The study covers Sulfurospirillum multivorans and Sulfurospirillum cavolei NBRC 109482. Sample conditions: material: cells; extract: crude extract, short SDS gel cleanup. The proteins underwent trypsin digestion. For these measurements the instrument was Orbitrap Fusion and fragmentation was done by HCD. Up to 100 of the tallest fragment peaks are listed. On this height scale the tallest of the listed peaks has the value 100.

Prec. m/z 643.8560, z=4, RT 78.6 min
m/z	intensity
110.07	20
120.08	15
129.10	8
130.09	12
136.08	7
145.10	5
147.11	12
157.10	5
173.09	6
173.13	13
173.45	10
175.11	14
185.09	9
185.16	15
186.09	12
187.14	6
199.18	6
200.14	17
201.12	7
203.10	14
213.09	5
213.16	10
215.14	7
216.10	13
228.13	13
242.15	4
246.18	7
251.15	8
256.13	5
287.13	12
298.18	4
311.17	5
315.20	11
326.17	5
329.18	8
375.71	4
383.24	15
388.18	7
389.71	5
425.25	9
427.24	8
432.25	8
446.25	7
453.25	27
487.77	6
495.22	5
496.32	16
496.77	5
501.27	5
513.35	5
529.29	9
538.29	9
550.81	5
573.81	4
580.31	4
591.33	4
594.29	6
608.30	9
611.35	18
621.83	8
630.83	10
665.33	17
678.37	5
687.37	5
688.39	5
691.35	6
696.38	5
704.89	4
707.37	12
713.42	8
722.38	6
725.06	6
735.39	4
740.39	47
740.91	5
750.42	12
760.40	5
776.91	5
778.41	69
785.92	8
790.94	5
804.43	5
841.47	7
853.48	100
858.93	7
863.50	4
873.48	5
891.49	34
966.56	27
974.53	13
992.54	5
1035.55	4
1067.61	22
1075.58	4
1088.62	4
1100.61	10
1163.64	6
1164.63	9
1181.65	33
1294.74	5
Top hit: TTLHPDLLTTANINTIIEDLHVK
Reliability: firm, 99%
Modified residues: none
Calculated mass: 2571.3908 Da
Precursor mass error: +1.6 ppm
Share of listed intensity explained: 76%
Cleavages seen: 18 of 22
From protein: Ribonucleotide reductase of class III (Anaerobic), activating protein (nrdC, A0AA86DWZ0)
Protein positions: 164-186
Organism: Sulfurospirillum multivorans
Observed mass: 2571.395 Da
Residues the ladder does not order: L3-H4, P5-D6, T10-A11
Fragment annotation: {"y_7": 853.48, "b_7": 778.41, "y_6": 740.39, "b_8": 891.49, "y_10": 1181.65, "b_4": 453.25, "y_8": 966.56, "y_9": 1067.61, "imm H": 110.07, "y_5": 611.35, "b_6": 665.33, "int(NI-28)": 200.14, "y_4": 496.32, "y_3": 383.24, "b_2": 203.10, "a_2": 175.11, "b_9-18": 974.53, "int(NT)": 216.10, "int(NI)": 228.13, "a_7": 750.42, "y_1-17": 130.09, "int(AN)": 186.09, "int(TAN)": 287.13, "y_1": 147.11, "b_12-18^2+": 630.83, "b_11": 1164.63, "b_10-18^2+": 538.29, "a_4": 425.25, "b_2-18": 185.09, "y_1-18": 129.10, "y_11^3+": 432.25, "int(LH)": 251.15, "int(INT)": 329.18, "y_7^2+": 427.24, "b_8^2+": 446.25, "int(TL)": 215.14, "int(TTAN)": 388.18, "y_2": 246.18, "int(TL-28)": 187.14, "int(TA)": 173.09, "y_10-18": 1163.64, "y_6-18": 722.38, "b_9-18^2+": 487.77, "int(TA-28)": 145.10, "b_9": 992.54, "b_13-18^2+": 687.37, "b_8-18": 873.48, "b_7^2+": 389.71, "int(EDLH)": 495.22, "y_11": 1294.74, "int(INT-18)": 311.17, "int(PD)": 213.09, "b_7-18": 760.40, "int(PDL)": 326.17, "b_9^2+": 496.77, "y_14^2+": 790.94, "b_13^2+": 696.38, "y_12^2+": 704.89, "b_10-18": 1075.58, "a_8": 863.50, "b_11-18^2+": 573.81, "y_10^2+": 591.33, "b_3-18": 298.18}